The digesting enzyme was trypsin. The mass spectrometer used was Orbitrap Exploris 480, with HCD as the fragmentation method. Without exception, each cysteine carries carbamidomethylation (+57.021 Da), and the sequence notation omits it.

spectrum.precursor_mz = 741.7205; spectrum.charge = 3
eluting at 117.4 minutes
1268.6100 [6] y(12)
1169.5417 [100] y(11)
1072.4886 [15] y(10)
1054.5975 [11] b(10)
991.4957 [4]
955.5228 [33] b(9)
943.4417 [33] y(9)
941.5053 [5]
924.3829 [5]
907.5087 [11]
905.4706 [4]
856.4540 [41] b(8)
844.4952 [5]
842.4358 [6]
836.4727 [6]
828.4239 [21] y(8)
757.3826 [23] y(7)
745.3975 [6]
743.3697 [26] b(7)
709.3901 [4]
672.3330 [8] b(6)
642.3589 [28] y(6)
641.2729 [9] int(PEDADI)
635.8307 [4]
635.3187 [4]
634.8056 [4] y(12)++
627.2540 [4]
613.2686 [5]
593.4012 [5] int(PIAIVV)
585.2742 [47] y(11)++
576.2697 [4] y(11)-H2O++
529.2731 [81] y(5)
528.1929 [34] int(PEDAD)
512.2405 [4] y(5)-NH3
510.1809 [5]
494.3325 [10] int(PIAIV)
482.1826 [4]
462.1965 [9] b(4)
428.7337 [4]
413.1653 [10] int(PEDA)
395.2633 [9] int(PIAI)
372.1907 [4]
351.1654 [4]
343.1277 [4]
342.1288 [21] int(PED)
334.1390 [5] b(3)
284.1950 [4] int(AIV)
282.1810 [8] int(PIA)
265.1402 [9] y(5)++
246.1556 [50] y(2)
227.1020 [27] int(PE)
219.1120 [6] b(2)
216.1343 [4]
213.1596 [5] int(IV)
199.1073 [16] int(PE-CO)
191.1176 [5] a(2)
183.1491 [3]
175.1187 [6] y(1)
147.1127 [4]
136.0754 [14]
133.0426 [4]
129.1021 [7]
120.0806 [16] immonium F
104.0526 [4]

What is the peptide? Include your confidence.
FADQPIAIVVPEDADIPADAR
Posterior probability: 90%

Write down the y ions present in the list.
y1, y2, y5, y6, y7, y8, y9, y10, y11 and y12.

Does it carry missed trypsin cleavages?
Count: 0.